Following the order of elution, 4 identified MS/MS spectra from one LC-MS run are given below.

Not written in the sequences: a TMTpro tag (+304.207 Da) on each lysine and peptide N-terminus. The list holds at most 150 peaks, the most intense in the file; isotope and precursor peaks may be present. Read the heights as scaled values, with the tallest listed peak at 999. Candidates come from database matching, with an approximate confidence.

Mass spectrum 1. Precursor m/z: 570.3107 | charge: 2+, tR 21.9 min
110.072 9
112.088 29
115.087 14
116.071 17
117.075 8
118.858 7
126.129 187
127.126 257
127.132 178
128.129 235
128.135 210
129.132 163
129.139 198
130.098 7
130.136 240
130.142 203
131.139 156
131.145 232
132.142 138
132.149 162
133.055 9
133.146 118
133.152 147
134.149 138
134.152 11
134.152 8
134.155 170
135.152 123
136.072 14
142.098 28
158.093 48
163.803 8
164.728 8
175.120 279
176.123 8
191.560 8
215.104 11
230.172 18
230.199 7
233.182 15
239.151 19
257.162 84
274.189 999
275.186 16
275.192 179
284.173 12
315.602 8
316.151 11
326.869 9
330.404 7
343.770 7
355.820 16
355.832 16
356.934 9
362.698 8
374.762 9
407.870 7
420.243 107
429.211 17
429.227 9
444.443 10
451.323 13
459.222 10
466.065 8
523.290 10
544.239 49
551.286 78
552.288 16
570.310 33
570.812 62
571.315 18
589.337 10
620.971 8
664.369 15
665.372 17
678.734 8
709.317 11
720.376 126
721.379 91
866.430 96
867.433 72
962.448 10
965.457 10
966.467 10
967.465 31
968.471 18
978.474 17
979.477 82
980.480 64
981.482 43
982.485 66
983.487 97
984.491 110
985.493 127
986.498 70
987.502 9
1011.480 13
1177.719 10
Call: DMLSDVR (prob. 95%)
Modified residues: only the fixed ones | Formula: C41[13C]7H83N11[15N]2O16S | Intensity explained: 81% | Backbone bonds with an ion: 5 of 6 | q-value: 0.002
Identified fragments: 112.09 -> imm(R-17) | 126.13 -> tag reporter | 127.13 -> tag reporter | 127.13 -> tag reporter | 128.13 -> tag reporter | 128.14 -> tag reporter | 129.13 -> tag reporter | 129.14 -> tag reporter | 130.14 -> tag reporter | 130.14 -> tag reporter | 131.14 -> tag reporter | 131.15 -> tag reporter | 132.14 -> tag reporter | 132.15 -> tag reporter | 133.15 -> tag reporter | 133.15 -> tag reporter | 134.15 -> tag reporter | 134.15 -> tag reporter | 134.15 -> tag reporter | 134.16 -> tag reporter | 135.15 -> tag reporter | 158.09 -> y(1)-17 | 175.12 -> y(1) | 176.12 -> y(1) isotope | 215.10 -> int DV | 257.16 -> y(2)-17 | 274.19 -> y(2) | 275.19 -> y(2) isotope | 316.15 -> int LSD | 420.24 -> b(1) | 459.22 -> y(4)-17 | 523.29 -> a(2) | 551.29 -> b(2) | 552.29 -> b(2) isotope | 570.31 -> prec^2 | 589.34 -> y(5) | 664.37 -> b(3) | 720.38 -> y(6) | 721.38 -> y(6) isotope | 866.43 -> b(5) | 867.43 -> b(5) isotope

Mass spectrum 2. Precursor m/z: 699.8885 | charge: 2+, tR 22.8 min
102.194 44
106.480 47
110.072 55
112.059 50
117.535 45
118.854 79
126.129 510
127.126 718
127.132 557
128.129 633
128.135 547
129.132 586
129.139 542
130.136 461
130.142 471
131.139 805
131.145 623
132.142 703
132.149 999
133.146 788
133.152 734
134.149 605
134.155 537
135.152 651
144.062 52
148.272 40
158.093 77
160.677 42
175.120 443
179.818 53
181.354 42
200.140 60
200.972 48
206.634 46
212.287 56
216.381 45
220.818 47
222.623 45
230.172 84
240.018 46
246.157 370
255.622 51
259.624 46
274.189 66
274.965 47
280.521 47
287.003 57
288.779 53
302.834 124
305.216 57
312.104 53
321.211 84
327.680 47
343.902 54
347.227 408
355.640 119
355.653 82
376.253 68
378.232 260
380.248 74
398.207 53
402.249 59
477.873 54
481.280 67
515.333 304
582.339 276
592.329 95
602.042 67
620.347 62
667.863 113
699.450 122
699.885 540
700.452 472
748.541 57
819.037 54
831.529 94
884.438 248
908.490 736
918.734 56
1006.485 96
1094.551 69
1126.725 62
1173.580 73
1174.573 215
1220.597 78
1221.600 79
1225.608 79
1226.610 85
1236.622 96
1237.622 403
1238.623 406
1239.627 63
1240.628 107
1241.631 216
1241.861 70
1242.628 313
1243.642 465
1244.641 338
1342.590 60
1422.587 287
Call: ADTYELQVR (prob. 99%)
Modified residues: only the fixed ones | Formula: C55[13C]7H100N14[15N]2O20 | Intensity explained: 64% | Backbone bonds with an ion: 7 of 8 | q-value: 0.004
Identified fragments: 126.13 -> tag reporter | 127.13 -> tag reporter | 127.13 -> tag reporter | 128.13 -> tag reporter | 128.14 -> tag reporter | 129.13 -> tag reporter | 129.14 -> tag reporter | 130.14 -> tag reporter | 130.14 -> tag reporter | 131.14 -> tag reporter | 131.15 -> tag reporter | 132.14 -> tag reporter | 132.15 -> tag reporter | 133.15 -> tag reporter | 133.15 -> tag reporter | 134.15 -> tag reporter | 134.16 -> tag reporter | 135.15 -> tag reporter | 158.09 -> y(1)-17 | 175.12 -> y(1) | 274.19 -> y(2) | 305.22 -> whole tag | 376.25 -> b(1) | 402.25 -> y(3) | 515.33 -> y(4) | 592.33 -> b(3) | 699.89 -> prec^2 | 884.44 -> b(5) | 908.49 -> y(7) | 1006.49 -> y(8)-17

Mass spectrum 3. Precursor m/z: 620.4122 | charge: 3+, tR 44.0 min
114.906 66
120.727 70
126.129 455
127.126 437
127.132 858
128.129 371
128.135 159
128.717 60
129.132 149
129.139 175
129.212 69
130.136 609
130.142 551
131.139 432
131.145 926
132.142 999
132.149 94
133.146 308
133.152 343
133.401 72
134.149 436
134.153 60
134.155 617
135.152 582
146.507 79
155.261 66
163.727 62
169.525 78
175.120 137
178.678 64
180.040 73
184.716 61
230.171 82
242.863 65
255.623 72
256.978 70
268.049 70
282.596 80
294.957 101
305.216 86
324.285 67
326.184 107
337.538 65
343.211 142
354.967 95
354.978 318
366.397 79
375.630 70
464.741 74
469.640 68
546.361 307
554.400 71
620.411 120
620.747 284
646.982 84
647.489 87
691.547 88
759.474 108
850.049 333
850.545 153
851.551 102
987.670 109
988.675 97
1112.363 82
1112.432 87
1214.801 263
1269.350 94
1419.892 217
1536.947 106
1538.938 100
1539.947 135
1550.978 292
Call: LQVNILVKPAR (prob. 99%)
Modified residues: only the fixed ones | Formula: C73[13C]14H153N19[15N]4O20 | Intensity explained: 69% | Backbone bonds with an ion: 6 of 10 | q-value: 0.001
Identified fragments: 126.13 -> tag reporter | 127.13 -> tag reporter | 127.13 -> tag reporter | 128.13 -> tag reporter | 128.14 -> tag reporter | 129.13 -> tag reporter | 129.14 -> tag reporter | 130.14 -> tag reporter | 130.14 -> tag reporter | 131.14 -> tag reporter | 131.15 -> tag reporter | 132.14 -> tag reporter | 132.15 -> tag reporter | 133.15 -> tag reporter | 133.15 -> tag reporter | 134.15 -> tag reporter | 134.15 -> tag reporter | 134.16 -> tag reporter | 135.15 -> tag reporter | 175.12 -> y(1) | 305.22 -> whole tag | 326.18 -> y(3)-17 | 343.21 -> y(3) | 546.36 -> b(2) | 620.41 -> prec^3 | 759.47 -> b(4) | 987.67 -> y(6) | 988.68 -> y(6) isotope | 1214.80 -> y(8)

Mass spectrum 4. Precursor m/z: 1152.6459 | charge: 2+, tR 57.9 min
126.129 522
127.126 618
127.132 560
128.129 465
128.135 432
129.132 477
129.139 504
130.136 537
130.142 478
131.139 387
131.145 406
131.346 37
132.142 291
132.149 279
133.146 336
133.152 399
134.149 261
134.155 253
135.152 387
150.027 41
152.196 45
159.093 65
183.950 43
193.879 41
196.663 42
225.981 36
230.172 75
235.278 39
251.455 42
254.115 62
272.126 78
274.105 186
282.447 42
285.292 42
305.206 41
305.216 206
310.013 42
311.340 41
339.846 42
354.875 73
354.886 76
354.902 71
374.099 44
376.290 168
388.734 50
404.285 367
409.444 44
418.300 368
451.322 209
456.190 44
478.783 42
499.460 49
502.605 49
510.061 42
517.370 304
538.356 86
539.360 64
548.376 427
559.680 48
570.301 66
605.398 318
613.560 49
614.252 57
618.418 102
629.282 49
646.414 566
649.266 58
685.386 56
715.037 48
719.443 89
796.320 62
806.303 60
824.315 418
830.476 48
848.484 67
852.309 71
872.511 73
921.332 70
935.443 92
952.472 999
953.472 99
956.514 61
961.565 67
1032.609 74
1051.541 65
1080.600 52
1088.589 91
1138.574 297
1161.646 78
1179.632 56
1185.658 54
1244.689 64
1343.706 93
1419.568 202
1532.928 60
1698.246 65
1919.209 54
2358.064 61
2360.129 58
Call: VLEPEAAEEALENGPK (prob. 99%)
Modified residues: only the fixed ones | Formula: C89[13C]14H168N20[15N]4O34 | Intensity explained: 66% | Backbone bonds with an ion: 12 of 15 | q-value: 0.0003
Identified fragments: 126.13 -> tag reporter | 127.13 -> tag reporter | 127.13 -> tag reporter | 128.13 -> tag reporter | 128.14 -> tag reporter | 129.13 -> tag reporter | 129.14 -> tag reporter | 130.14 -> tag reporter | 130.14 -> tag reporter | 131.14 -> tag reporter | 131.15 -> tag reporter | 132.14 -> tag reporter | 132.15 -> tag reporter | 133.15 -> tag reporter | 133.15 -> tag reporter | 134.15 -> tag reporter | 134.16 -> tag reporter | 135.15 -> tag reporter | 254.12 -> int EAA-18 | 272.13 -> int EAA | 305.22 -> whole tag | 376.29 -> a(1) | 404.29 -> b(1) | 451.32 -> y(1) | 517.37 -> b(2) | 548.38 -> y(2) | 605.40 -> y(3) | 618.42 -> a(3) | 646.41 -> b(3) | 719.44 -> y(4) | 830.48 -> y(5)-18 | 848.48 -> y(5) | 872.51 -> b(5) | 961.57 -> y(6) | 1032.61 -> y(7) | 1161.65 -> y(8) | 1343.71 -> b(10)

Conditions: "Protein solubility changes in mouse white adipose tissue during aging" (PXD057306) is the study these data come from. In terms of species, the sample is from Mus musculus. Recorded for this sample: run type: fraction series; material: white adipose tissue; fraction: basic pH reverse phase fraction 19. Enzyme: trypsin. MS2 spectra: HCD, acquired on Q Exactive HF.